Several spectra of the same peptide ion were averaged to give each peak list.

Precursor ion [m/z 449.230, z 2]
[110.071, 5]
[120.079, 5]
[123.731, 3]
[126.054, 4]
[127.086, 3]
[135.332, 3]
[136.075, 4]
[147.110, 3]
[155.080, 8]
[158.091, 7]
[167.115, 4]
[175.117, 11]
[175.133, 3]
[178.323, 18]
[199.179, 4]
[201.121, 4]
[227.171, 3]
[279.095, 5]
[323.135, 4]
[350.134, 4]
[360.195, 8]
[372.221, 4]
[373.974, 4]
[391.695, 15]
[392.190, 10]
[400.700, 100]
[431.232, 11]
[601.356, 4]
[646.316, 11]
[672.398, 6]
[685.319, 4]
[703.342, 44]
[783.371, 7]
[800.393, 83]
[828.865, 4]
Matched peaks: internal PG-CO = 127.086; internal PG = 155.080; y1-NH3 = 158.091; a2 = 167.115; y1 = 175.117; y3 = 360.195; y8-H2O++ = 391.695; y8-NH3++ = 392.190; y8++ = 400.700; y4 = 431.232; y6 = 646.316; y7 = 703.342; y8-NH3 = 783.371; y8 = 800.393
Match: PPGSQAGQR
P(correct): 99%
Modifications: none
Elemental formula: C36H60N14O13
Theoretical neutral mass: 896.4464 Da
Intensity explained: 76%
Cleavages seen: 6 of 8
Protein: Curved DNA-binding protein (cbpA, P36659)
Protein's organism: Escherichia coli

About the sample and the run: Organism: Escherichia coli. Fragmentation mode: HCD.